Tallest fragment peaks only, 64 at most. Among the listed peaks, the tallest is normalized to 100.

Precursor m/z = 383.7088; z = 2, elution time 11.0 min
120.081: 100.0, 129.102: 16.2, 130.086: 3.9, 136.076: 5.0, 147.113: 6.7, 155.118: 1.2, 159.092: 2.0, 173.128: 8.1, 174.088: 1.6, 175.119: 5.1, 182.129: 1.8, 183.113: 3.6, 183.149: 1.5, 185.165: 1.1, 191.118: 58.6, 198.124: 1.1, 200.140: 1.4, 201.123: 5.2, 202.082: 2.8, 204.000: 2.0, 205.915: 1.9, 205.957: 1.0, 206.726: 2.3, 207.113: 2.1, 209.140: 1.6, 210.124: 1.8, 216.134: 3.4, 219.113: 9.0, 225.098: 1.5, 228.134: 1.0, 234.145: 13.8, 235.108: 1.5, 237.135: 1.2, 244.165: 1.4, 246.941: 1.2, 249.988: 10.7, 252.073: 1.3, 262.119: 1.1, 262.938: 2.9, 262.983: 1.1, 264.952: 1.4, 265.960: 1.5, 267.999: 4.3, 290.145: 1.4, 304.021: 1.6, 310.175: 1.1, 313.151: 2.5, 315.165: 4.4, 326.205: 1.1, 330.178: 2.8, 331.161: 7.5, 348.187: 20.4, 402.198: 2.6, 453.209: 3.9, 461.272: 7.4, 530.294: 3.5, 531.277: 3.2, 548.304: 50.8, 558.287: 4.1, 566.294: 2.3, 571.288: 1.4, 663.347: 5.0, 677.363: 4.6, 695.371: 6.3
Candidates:
1. AFSLNSK - secure, 99%
PTMs: none | Calculated mass: 765.4021 Da | Intensity explained: 81% | Backbone bonds with an ion: 6 of 6 | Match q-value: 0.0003 | Protein: Zinc finger protein 840 (ZNF840P, A6NDX5) | Organism: Homo sapiens | Precursor neutral mass: 765.403 Da | Order not fixed by the main ion series: none
Fragment ions:
- immonium F, 120.081
- y1-H2O, 129.102
- y1-NH3, 130.086
- y1, 147.113
- internal SL-CO, 173.128
- internal NS-CO, 174.088
- internal SL-H2O, 183.113
- a2, 191.118
- internal LN-CO, 200.140
- internal SL, 201.123
- internal NS, 202.082
- internal FS-CO, 207.113
- y2-H2O, 216.134
- b2, 219.113
- internal LN, 228.134
- y2, 234.145
- internal FS, 235.108
- internal SLN, 315.165
- y3-H2O, 330.178
- y3-NH3, 331.161
- y3, 348.187
- internal SLNS, 402.198
- y4, 461.272
- y5-H2O, 530.294
- y5-NH3, 531.277
- y5, 548.304
- y6-H2O, 677.363
- y6, 695.371

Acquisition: The sample comes from Homo sapiens. Recorded for this sample: material: oocyte (single cell); time: metaphase II; treatment: in vitro maturation. The proteins were cleaved with trypsin. The spectra come from Q Exactive HF, and fragmentation was by HCD.